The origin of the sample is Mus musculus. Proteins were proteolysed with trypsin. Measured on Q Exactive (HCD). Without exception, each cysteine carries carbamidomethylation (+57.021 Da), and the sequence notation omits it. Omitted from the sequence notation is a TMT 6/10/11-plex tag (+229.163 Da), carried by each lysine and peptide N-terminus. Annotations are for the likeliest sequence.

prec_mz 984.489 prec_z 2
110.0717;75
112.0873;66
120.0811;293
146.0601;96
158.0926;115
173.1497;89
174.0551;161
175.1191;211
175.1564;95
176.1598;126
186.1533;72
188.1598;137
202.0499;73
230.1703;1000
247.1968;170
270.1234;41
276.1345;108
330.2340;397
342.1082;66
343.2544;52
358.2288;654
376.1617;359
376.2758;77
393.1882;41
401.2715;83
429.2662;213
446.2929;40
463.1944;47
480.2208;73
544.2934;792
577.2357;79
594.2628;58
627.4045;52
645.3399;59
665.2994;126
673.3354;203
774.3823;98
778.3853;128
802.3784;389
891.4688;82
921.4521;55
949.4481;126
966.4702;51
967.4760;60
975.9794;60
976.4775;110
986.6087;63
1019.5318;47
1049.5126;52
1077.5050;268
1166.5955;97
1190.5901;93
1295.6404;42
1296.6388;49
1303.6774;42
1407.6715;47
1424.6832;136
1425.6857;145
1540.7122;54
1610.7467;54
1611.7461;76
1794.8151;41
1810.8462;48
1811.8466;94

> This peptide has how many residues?
Residue count: 14.

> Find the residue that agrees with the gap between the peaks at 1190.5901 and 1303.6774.
Difference 113.0873, in line with leucine or isoleucine (L/I) (residue mass 113.0841).

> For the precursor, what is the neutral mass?
1966.963 Da, i.e. (m/z − 1.00728) × 2.

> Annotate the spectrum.
230.1703 -> tag ion, 544.2934 -> b3, 358.2288 -> b1, 330.2340 -> a1, 802.3784 -> b5, 376.1617 -> y2-NH3, 120.0811 -> immonium F, 1077.5050 -> b7, 429.2662 -> b2, 175.1191 -> y1, 673.3354 -> b4, 1425.6857 -> y11 13C, 1424.6832 -> y11, 778.3853 -> y6, 949.4481 -> b6, 665.2994 -> y5, 158.0926 -> y1-NH3, 976.4775 -> precursor-NH3²⁺ 13C, 276.1345 -> internal FQ, 774.3823 -> a5, 1166.5955 -> y9, 1190.5901 -> b8, 401.2715 -> a2, 891.4688 -> y7, 577.2357 -> y4-NH3, 1611.7461 -> y13 13C, 480.2208 -> y3, 112.0873 -> immonium R-NH3, 975.9794 -> precursor-NH3²⁺, 645.3399 -> a4, 594.2628 -> y4, 921.4521 -> a6, 1610.7467 -> y13, 1049.5126 -> a7, 1296.6388 -> y10 13C, 463.1944 -> y3-NH3, 1019.5318 -> y8, 1303.6774 -> b9, 1295.6404 -> y10, 393.1882 -> y2

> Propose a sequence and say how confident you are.
#1 QADEEFQILANSW[Dioxidation]R	strong

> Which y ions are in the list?
y1, y2, y3, y4, y5, y6, y7, y8, y9, y10, y11 and y13.